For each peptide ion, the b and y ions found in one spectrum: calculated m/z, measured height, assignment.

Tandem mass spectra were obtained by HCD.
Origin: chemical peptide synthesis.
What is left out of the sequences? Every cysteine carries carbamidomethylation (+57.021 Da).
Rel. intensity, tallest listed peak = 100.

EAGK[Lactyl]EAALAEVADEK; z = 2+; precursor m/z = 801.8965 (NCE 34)
147.113 (100%) (y1)
201.087 (35%) (b2)
258.108 (21%) (b3)
276.155 (43%) (y2)
391.182 (44%) (y3)
458.225 (24%) (b4)
462.219 (50%) (y4)
561.288 (67%) (y5)
573.288 (17%) (y11^2)
690.330 (21%) (y6)
761.368 (72%) (y7)
874.452 (74%) (y8)
945.489 (69%) (y9)
1016.526 (85%) (y10)
1145.568 (100%) (y11)
1402.706 (19%) (y13)

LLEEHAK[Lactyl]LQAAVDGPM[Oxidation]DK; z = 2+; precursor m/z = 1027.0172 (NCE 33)
147.113 (23%) (y1)
227.175 (18%) (b2)
262.140 (18%) (y2)
356.218 (8%) (b3)
485.261 (4%) (b4)
506.228 (24%) (y4)
563.249 (100%) (y5)
603.330 (9%) (b10^2)
622.320 (44%) (b5)
638.848 (5%) (b11^2)
678.276 (36%) (y6)
693.357 (65%) (b6)
777.345 (12%) (y7)
784.891 (15%) (y14^2)
848.382 (12%) (y8)
893.473 (78%) (b7)
913.933 (6%) (y16^2)
919.419 (15%) (y9)
1006.557 (55%) (b8)
1047.478 (18%) (y10)
1134.615 (29%) (b9)
1160.562 (22%) (y11)
1205.652 (29%) (b10)
1276.690 (34%) (b11)
1360.678 (15%) (y12)
1375.758 (14%) (b12)
1431.715 (18%) (y13)
1490.785 (31%) (b13)
1547.806 (7%) (b14)

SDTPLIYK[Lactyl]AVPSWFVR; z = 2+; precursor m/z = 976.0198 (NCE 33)
175.119 (14%) (y1)
203.066 (5%) (b2)
274.187 (3%) (y2)
304.114 (7%) (b3)
401.167 (6%) (b4)
421.256 (5%) (y3)
514.251 (16%) (b5)
581.324 (2%) (y9^2)
607.335 (3%) (y4)
627.335 (7%) (b6)
694.367 (3%) (y5)
790.398 (2%) (b7)
791.420 (100%) (y6)
824.466 (2%) (y13^2)
890.488 (31%) (y7)
961.525 (65%) (y8)
990.514 (2%) (b8)
1061.551 (2%) (b9)
1161.641 (48%) (y9)
1324.705 (96%) (y10)
1437.789 (27%) (y11)
1550.873 (4%) (y12)
1647.926 (4%) (y13)

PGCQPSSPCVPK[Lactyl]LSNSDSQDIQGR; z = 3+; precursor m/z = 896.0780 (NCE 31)
175.119 (41%) (y1)
232.140 (44%) (y2)
315.112 (28%) (b3)
360.199 (54%) (y3)
473.283 (24%) (y4)
503.233 (4%) (y9^2)
588.310 (17%) (y5)
714.288 (8%) (b7)
716.369 (12%) (y6)
784.366 (4%) (b14^2)
803.401 (50%) (y7)
808.897 (100%) (y14^2)
858.432 (6%) (y15^2)
918.428 (44%) (y8)
986.973 (3%) (y17^2)
1005.460 (53%) (y9)
1119.503 (19%) (y10)
1206.535 (53%) (y11)
1266.576 (1%) (y22^2)
1319.619 (51%) (y12)
1519.735 (5%) (y13)
1616.787 (31%) (y14)
1681.767 (2%) (b15)

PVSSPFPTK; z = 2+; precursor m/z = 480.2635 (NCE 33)
147.113 (14%) (y1)
197.128 (30%) (b2)
248.160 (9%) (y2)
284.160 (9%) (b3)
345.213 (100%) (y3)
371.193 (6%) (b4)
468.245 (3%) (b5)
492.282 (7%) (y4)
589.334 (34%) (y5)
615.314 (5%) (b6)
763.398 (78%) (y7)
862.467 (35%) (y8)

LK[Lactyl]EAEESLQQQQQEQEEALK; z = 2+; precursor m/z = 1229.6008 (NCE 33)
147.113 (16%) (y1)
260.197 (22%) (y2)
314.207 (100%) (b2)
331.234 (35%) (y3)
443.250 (82%) (b3)
460.277 (20%) (y4)
514.287 (40%) (b4)
589.319 (37%) (y5)
717.378 (26%) (y6)
772.372 (16%) (b6)
846.420 (23%) (y7)
974.479 (43%) (y8)
1102.537 (22%) (y9)
1230.596 (35%) (y10)
1358.655 (41%) (y11)
1486.713 (29%) (y12)
1599.797 (16%) (y13)
1686.829 (43%) (y14)

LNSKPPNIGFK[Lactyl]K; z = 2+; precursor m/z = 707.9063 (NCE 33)
147.113 (8%) (y1)
228.134 (18%) (b2)
315.166 (8%) (b3)
347.229 (10%) (y2)
438.253 (2%) (y7^2)
443.261 (1%) (b4)
486.779 (18%) (y8^2)
494.297 (3%) (y3)
540.314 (2%) (b5)
550.827 (3%) (y9^2)
551.319 (6%) (y4)
594.343 (1%) (y10^2)
651.364 (3%) (y11^2)
664.403 (2%) (y5)
778.446 (6%) (y6)
875.499 (16%) (y7)
921.515 (2%) (b9)
972.551 (100%) (y8)
1068.584 (2%) (b10)
1100.646 (3%) (y9)
1187.678 (6%) (y10)

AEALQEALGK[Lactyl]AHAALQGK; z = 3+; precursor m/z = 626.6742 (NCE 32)
147.113 (14%) (y1)
201.087 (100%) (b2)
204.134 (24%) (y2)
272.124 (89%) (b3)
294.179 (4%) (y6^2)
332.193 (9%) (y3)
362.709 (2%) (y7^2)
385.208 (15%) (b4)
445.277 (6%) (y4)
498.285 (18%) (y9^2)
513.267 (8%) (b5)
516.314 (9%) (y5)
526.796 (13%) (y10^2)
542.288 (6%) (b10^2)
583.338 (32%) (y11^2)
587.351 (15%) (y6)
618.857 (35%) (y12^2)
642.309 (3%) (b6)
683.378 (35%) (y13^2)
713.346 (2%) (b7)
724.410 (17%) (y7)
747.407 (17%) (y14^2)
795.447 (18%) (y8)
803.949 (7%) (y15^2)
826.430 (8%) (b8)
839.468 (11%) (y16^2)
995.563 (8%) (y9)
1052.585 (20%) (y10)
1165.669 (5%) (y11)
1236.706 (5%) (y12)
1365.749 (3%) (y13)

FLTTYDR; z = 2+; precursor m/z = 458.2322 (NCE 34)
175.119 (100%) (y1)
261.160 (10%) (b2)
290.146 (4%) (y2)
453.209 (14%) (y3)
554.257 (19%) (y4)
655.305 (98%) (y5)
768.389 (14%) (y6)

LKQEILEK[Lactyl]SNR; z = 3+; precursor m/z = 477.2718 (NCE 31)
175.119 (100%) (y1)
188.601 (1%) (y3^2)
242.186 (7%) (b2)
250.147 (2%) (b4^2)
288.659 (12%) (y4^2)
289.162 (14%) (y2)
306.689 (3%) (b5^2)
353.180 (12%) (y5^2)
363.231 (3%) (b6^2)
376.194 (75%) (y3)
409.722 (10%) (y6^2)
427.753 (1%) (b7^2)
466.264 (2%) (y7^2)
499.287 (19%) (b4)
571.327 (7%) (b9^2)
576.310 (54%) (y4)
612.372 (26%) (b5)
628.348 (5%) (b10^2)
658.862 (4%) (y10^2)
705.353 (50%) (y5)
818.437 (19%) (y6)
854.498 (11%) (b7)
931.521 (1%) (y7)
1054.614 (1%) (b8)

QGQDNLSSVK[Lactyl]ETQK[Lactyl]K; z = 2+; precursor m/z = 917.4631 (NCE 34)
147.113 (9%) (y1)
186.087 (11%) (b2)
314.146 (10%) (b3)
347.229 (100%) (y2)
429.173 (7%) (b4)
475.287 (16%) (y3)
576.335 (40%) (y4)
656.300 (3%) (b6)
703.380 (3%) (y11^2)
705.378 (31%) (y5)
905.494 (57%) (y6)
1004.562 (16%) (y7)
1091.594 (32%) (y8)
1178.626 (65%) (y9)
1291.710 (17%) (y10)
1405.753 (11%) (y11)
1520.780 (8%) (y12)